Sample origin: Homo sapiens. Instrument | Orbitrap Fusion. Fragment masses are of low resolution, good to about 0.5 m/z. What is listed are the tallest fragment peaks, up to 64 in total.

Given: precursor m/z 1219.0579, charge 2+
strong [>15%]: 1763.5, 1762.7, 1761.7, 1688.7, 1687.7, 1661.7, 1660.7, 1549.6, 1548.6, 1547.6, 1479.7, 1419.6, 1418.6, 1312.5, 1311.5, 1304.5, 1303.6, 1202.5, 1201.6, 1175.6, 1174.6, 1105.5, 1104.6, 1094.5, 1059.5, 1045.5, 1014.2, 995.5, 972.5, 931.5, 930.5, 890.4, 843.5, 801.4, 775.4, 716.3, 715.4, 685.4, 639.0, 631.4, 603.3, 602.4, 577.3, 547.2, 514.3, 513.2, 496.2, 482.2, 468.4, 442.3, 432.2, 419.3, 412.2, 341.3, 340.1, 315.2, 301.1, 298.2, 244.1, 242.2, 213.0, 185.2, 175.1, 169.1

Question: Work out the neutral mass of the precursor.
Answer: Subtract 1.00728 from the m/z and multiply the result by 2: 2436.101 Da.

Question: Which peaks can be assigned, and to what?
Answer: b5+ at 513.2, y11+ at 1303.6, y8+ at 930.5, y5+ at 602.4, y12+ at 1418.6, y12+ M+1 at 1419.6, b5+ M+1 at 514.3, y10+ at 1174.6, y4+ at 442.3, y13+ at 1547.6, y15+ M+1 at 1762.7, y14+ at 1660.7, y15+ at 1761.7, y14+ M+1 at 1661.7, y11+ M+1 at 1304.5, y9+ at 1045.5, y1+ or a2+ at 185.2, y2+ at 242.2, y10+ M+1 at 1175.6, y3+ at 341.3, a13+ at 1479.7, y7+ at 843.5, b8+ at 890.4, y6+ at 715.4, b5-NH3+ at 496.2, y8+ M+1 at 931.5

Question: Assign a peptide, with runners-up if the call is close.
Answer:
1. VLGENYTLEDEEDSQIC(+57.02)TVGR(+10.01): 0.99

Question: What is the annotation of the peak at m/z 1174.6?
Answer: m/z 1174.6 is identified as y10+, representing the last 10 residues (EDSQICTVGR), charge 1+.

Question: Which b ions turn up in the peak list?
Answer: b5 and b8.

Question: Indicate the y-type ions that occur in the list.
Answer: y2, y3, y4, y5, y6, y7, y8, y9, y10, y11, y12, y13, y14 and y15.

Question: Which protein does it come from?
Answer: 116 kDa U5 small nuclear ribonucleoprotein component (EFTUD2, Q15029), residues 509 to 529.